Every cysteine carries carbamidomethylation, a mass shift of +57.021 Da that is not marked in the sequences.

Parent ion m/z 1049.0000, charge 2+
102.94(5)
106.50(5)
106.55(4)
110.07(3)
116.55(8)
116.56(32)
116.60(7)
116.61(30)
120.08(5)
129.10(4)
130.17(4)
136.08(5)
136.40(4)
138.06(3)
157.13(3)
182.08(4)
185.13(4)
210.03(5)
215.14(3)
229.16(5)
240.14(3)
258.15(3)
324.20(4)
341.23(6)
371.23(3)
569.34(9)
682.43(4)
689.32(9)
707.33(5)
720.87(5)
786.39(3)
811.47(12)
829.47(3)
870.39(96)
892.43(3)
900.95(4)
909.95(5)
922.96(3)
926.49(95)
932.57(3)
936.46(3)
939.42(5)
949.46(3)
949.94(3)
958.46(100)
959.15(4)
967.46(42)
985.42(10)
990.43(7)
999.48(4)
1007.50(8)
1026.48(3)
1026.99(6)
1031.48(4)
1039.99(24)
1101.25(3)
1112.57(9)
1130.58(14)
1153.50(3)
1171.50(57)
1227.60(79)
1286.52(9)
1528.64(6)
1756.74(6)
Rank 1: ALRVELEDWN[+0.9840]GRTSTADY
Reliability: 99%
Close rivals: n/a
PTMs: deamidation on N10 | Calculated monoisotopic mass: 2095.9811 Da | Precursor error: +2.1 ppm | Matched intensity: 67% | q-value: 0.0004 | From protein: Fibrinogen gamma chain (FGG, P02679) | Species: Homo sapiens | Measured neutral mass: 2095.985 Da | Order taken from the database: A1-L2, V4-E5, G11-R12, T13-A16
Ion assignments: 958.46 b17^2 | 870.39 y8 | 926.49 b8 | 1227.60 b10 | 1171.50 y10 | 1039.99 parent-H2O^2 | 811.47 b7 | 985.42 y9 | 1286.52 y11 | 569.34 b5 | 1112.57 b9 | 341.23 b3 | 1528.64 y13 | 136.08 imm(Y) | 720.87 b12^2 | 185.13 b2 | 324.20 b3-NH3 | 900.95 b16^2 | 682.43 b6 | 182.08 y1 | 1153.50 y10-H2O | 949.46 b17-H2O^2 | 157.13 a2 | 892.43 b16-NH3^2

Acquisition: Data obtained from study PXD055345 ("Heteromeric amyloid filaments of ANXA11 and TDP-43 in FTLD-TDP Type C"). The origin of the sample is Homo sapiens. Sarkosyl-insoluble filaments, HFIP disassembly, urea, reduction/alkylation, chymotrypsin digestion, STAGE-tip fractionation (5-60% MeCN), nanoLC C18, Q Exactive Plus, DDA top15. Conditions of this sample: material: prefrontal cortex, sarkosyl-insoluble filament extract; clinical group: FTLD-TDP type C; extract: sarkosyl-insoluble, chymotrypsin digest; fraction: 3. The peptides result from digestion with chymotrypsin. For these measurements the instrument was Q Exactive Plus and fragmentation was done by HCD.